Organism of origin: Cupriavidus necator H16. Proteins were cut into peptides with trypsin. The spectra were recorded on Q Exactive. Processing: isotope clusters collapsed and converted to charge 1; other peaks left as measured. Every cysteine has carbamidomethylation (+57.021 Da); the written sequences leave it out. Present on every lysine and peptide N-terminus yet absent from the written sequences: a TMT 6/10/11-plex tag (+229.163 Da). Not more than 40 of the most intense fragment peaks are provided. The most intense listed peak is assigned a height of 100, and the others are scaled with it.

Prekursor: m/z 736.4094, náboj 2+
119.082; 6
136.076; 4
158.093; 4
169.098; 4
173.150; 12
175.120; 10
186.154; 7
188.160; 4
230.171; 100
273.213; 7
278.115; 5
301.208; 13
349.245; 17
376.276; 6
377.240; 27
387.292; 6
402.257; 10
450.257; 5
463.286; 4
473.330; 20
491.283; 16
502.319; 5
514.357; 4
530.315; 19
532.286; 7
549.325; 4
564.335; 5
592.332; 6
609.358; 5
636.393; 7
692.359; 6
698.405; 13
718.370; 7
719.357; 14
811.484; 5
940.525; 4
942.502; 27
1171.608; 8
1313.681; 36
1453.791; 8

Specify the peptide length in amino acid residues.
12 residues in total.

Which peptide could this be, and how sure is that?
* ATQPAIETAQGR	0.99

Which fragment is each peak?
158.093 → y1-17
175.120 → y1
230.171 → cleaved tag
273.213 → a1
301.208 → b1
402.257 → b2
502.319 → a3
530.315 → b3
532.286 → y5
609.358 → b4-18
698.405 → b5
811.484 → b6
940.525 → b7
942.502 → y9
1171.608 → y11

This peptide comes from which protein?
Lipoprotein (H16_A0412, Q0KEK9), residues 81 to 92.

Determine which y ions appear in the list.
y1, y5, y9 and y11.

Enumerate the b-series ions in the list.
b1, b2, b3, b5, b6 and b7.